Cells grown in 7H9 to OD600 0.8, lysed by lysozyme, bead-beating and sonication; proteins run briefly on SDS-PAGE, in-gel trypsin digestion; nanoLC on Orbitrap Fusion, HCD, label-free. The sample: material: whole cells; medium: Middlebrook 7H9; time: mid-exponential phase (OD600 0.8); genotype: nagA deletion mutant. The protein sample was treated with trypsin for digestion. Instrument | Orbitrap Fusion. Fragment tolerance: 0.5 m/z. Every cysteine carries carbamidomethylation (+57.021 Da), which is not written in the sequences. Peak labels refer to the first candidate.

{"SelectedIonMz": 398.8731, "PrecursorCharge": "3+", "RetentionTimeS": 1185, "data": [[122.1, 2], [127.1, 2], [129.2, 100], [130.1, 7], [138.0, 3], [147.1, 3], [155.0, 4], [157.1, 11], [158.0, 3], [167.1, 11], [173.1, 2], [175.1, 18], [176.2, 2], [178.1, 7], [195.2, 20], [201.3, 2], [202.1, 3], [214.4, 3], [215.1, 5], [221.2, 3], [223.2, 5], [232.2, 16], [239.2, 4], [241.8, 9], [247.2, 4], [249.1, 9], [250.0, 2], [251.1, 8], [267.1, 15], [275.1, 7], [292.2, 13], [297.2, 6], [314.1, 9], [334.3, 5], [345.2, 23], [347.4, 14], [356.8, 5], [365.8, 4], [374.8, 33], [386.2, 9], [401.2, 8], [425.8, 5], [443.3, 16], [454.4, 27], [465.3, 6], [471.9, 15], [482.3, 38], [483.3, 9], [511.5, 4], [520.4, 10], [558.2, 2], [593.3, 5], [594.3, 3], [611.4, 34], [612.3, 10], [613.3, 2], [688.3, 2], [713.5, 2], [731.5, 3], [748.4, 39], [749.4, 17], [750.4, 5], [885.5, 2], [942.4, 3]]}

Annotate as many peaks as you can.
175.1  y1
232.2  y2
345.2  y3
942.4  y8
471.9  y8++
127.1  b2++
425.8  b7++
482.3  b8++
157.1  y1-H2O
215.1  y2-NH3

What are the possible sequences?
DHVCPQLIGR (95%)

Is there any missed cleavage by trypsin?
No.